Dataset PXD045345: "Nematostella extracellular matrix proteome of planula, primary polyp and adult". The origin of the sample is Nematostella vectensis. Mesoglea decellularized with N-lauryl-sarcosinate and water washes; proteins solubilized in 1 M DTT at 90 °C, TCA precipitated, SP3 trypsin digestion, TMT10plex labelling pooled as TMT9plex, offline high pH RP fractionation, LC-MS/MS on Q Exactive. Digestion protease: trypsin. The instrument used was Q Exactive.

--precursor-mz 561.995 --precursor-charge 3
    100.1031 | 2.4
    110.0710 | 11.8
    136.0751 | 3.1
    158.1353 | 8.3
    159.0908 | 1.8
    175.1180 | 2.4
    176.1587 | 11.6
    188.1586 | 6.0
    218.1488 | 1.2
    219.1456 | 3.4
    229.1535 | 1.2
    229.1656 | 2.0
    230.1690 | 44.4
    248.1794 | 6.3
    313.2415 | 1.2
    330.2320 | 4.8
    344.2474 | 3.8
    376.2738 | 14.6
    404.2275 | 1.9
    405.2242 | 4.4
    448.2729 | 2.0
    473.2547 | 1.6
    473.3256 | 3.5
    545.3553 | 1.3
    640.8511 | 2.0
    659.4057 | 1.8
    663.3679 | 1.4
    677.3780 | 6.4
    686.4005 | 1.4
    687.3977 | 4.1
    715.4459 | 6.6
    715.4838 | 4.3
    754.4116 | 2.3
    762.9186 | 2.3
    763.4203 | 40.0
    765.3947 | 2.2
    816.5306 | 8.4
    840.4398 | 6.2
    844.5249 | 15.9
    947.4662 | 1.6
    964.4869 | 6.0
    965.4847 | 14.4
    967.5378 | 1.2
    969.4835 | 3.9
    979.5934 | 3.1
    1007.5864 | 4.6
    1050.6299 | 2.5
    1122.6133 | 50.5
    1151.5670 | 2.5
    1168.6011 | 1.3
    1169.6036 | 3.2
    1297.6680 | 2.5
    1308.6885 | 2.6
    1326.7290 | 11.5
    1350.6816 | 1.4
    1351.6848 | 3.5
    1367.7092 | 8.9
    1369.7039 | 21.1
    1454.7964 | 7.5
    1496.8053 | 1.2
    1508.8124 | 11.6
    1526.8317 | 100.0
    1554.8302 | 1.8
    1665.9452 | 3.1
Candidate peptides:
1. (+229.16)-QK(+229.16)EYDWK(+229.16) (very high, 99%)
Elemental formula: C70[13C]12H125N14[15N]3O20
Calculated monoisotopic mass: 1682.9600 Da
Explained intensity: 36%
Backbone bonds with an ion: 6 of 6
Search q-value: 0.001
Protein match: Gelsolin-like domain-containing protein (NEMVEDRAFT_v1g243391, A7S7K4)
Organism: Nematostella vectensis
Residues whose order the peaks leave open: none
Fragment annotation:
    100.1031 | 2.4 [unassigned]
    110.0710 | 11.8 [unassigned]
    136.0751 | 3.1 [imm Y]
    158.1353 | 8.3 [unassigned]
    159.0908 | 1.8 [imm W]
    175.1180 | 2.4 [unassigned]
    176.1587 | 11.6 [unassigned]
    188.1586 | 6.0 [unassigned]
    218.1488 | 1.2 [unassigned]
    219.1456 | 3.4 [unassigned]
    229.1535 | 1.2 [unassigned]
    229.1656 | 2.0 [unassigned]
    230.1690 | 44.4 [cleaved tag]
    248.1794 | 6.3 [unassigned]
    313.2415 | 1.2 [unassigned]
    330.2320 | 4.8 [a1]
    344.2474 | 3.8 [unassigned]
    376.2738 | 14.6 [y1]
    404.2275 | 1.9 [unassigned]
    405.2242 | 4.4 [unassigned]
    448.2729 | 2.0 [unassigned]
    473.2547 | 1.6 [unassigned]
    473.3256 | 3.5 [unassigned]
    545.3553 | 1.3 [unassigned]
    640.8511 | 2.0 [unassigned]
    659.4057 | 1.8 [unassigned]
    663.3679 | 1.4 [unassigned]
    677.3780 | 6.4 [y3]
    686.4005 | 1.4 [unassigned]
    687.3977 | 4.1 [unassigned]
    715.4459 | 6.6 [unassigned]
    715.4838 | 4.3 [b2]
    754.4116 | 2.3 [unassigned]
    762.9186 | 2.3 [unassigned]
    763.4203 | 40.0 [unassigned]
    765.3947 | 2.2 [internal K(+229.16)EYD]
    816.5306 | 8.4 [a3]
    840.4398 | 6.2 [y4]
    844.5249 | 15.9 [b3]
    947.4662 | 1.6 [unassigned]
    964.4869 | 6.0 [unassigned]
    965.4847 | 14.4 [unassigned]
    967.5378 | 1.2 [unassigned]
    969.4835 | 3.9 [y5]
    979.5934 | 3.1 [a4]
    1007.5864 | 4.6 [b4]
    1050.6299 | 2.5 [unassigned]
    1122.6133 | 50.5 [b5]
    1151.5670 | 2.5 [unassigned]
    1168.6011 | 1.3 [unassigned]
    1169.6036 | 3.2 [unassigned]
    1297.6680 | 2.5 [unassigned]
    1308.6885 | 2.6 [b6]
    1326.7290 | 11.5 [y6]
    1350.6816 | 1.4 [unassigned]
    1351.6848 | 3.5 [unassigned]
    1367.7092 | 8.9 [unassigned]
    1369.7039 | 21.1 [unassigned]
    1454.7964 | 7.5 [unassigned]
    1496.8053 | 1.2 [unassigned]
    1508.8124 | 11.6 [unassigned]
    1526.8317 | 100.0 [unassigned]
    1554.8302 | 1.8 [unassigned]
    1665.9452 | 3.1 [unassigned]